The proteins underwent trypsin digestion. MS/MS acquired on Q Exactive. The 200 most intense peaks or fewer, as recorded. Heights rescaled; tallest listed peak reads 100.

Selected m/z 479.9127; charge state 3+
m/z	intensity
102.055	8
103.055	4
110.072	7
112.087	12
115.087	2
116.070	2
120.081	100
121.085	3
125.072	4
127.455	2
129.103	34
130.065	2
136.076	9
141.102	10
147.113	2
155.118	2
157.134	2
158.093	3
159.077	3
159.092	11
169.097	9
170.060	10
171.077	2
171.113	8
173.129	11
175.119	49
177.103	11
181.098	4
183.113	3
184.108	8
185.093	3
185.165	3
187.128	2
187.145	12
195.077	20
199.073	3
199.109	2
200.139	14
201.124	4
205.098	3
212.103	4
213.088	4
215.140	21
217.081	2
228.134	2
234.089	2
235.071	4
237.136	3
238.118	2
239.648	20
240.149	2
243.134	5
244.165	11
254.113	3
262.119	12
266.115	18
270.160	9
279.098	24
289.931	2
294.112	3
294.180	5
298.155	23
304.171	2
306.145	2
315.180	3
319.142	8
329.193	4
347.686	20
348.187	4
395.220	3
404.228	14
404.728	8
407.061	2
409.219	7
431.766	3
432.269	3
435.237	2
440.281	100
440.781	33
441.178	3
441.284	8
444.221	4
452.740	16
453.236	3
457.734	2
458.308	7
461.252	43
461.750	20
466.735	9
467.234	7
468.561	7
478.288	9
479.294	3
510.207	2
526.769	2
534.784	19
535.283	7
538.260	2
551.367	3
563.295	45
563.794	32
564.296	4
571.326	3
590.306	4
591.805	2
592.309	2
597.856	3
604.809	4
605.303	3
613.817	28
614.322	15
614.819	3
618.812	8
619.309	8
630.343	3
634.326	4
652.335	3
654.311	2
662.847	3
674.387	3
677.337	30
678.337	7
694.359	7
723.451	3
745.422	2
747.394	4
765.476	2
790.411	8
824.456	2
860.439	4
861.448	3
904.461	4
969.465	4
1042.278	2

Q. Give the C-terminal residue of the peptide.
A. R = arginine.

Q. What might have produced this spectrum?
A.
  NPTGFNISEFRR (prob. 99%)

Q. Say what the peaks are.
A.
immonium E: 102.055
immonium R-NH3: 112.087
immonium F: 120.081
immonium F isotope: 121.085
y1-NH3: 158.093
int TG: 159.077
int PT-CO: 171.113
int IS-CO: 173.129
y1: 175.119
int GF-CO: 177.103
int PT-H2O: 181.098
int IS-H2O: 183.113
a2: 184.108
b2-NH3: 195.077
int SE-H2O: 199.073
int PT: 199.109
int NI-CO: 200.139
int IS: 201.124
int GF: 205.098
b2: 212.103
int SE: 217.081
int NI: 228.134
y3(2+): 239.648
y3(2+) isotope: 240.149
int FN: 262.119
y4(2+): 304.171
int TGF: 306.145
int GFN: 319.142
y5(2+): 347.686
y5(2+) isotope: 348.187
y6-H2O(2+): 395.220
y6(2+): 404.228
y6(2+) isotope: 404.728
y7-NH3(2+): 452.740
y7(2+): 461.252
y7(2+) isotope: 461.750
y3: 478.288
y3 isotope: 479.294
y8(2+): 534.784
y8(2+) isotope: 535.283
y9(2+): 563.295
y9(2+) isotope: 563.794
y9(2+) 2nd isotope: 564.296
y4-NH3: 590.306
y10-H2O(2+): 604.809
y10-NH3(2+): 605.303
y10(2+): 613.817
y10(2+) isotope: 614.322
y10(2+) 2nd isotope: 614.819
y5-NH3: 677.337
y5-NH3 isotope: 678.337
y5: 694.359
y7-NH3: 904.461

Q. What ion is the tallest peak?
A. Assignment for m/z 120.081: immonium F, i.e. the immonium ion of phenylalanine.

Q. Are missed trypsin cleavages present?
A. n = 1; after R11.

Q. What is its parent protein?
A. NADH:ubiquinone oxidoreductase 10.6kD subunit (nuo10.6, Q7S2W8), residues 13 to 24.

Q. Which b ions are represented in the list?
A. b2.